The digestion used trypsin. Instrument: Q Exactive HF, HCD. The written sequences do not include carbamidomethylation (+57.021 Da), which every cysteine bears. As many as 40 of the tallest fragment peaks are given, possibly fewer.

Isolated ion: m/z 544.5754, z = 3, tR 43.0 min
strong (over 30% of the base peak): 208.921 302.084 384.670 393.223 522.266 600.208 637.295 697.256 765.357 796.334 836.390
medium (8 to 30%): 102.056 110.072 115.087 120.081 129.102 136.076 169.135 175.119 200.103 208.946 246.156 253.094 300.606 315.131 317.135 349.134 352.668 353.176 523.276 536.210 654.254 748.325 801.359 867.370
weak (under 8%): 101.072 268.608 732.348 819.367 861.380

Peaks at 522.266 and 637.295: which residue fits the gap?
Here the gap is 115.029, a match for aspartate (D) with its residue mass of 115.027.

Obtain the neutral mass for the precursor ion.
The m/z less the proton mass (1.00728), all multiplied by 3, is 1630.704 Da.

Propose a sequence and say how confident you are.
{"M(ox)AEHDPVAQDEFAR": "confident, 99%"}

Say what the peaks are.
{"637.30": "y_5", "836.39": "y_7", "522.27": "y_4", "600.21": "b_5", "765.36": "y_6", "796.33": "b_7", "393.22": "y_3", "697.26": "b_6", "175.12": "y_1", "748.33": "y_6-NH3", "867.37": "b_8", "349.13": "b_6 2+", "536.21": "b_5-CH4SO", "200.10": "internal AQ", "120.08": "Imm-F", "102.06": "Imm-E", "246.16": "y_2", "300.61": "b_5 2+", "110.07": "Imm-H", "253.09": "internal HD", "315.13": "internal AQD", "101.07": "Imm-Q", "819.37": "y_7-NH3"}

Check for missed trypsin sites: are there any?
No.

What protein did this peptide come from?
Armadillo repeat only 4 (ARO4, Q38957), residues 267 to 280 (shared; other genes: 3).

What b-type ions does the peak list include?
b5, b6, b7 and b8.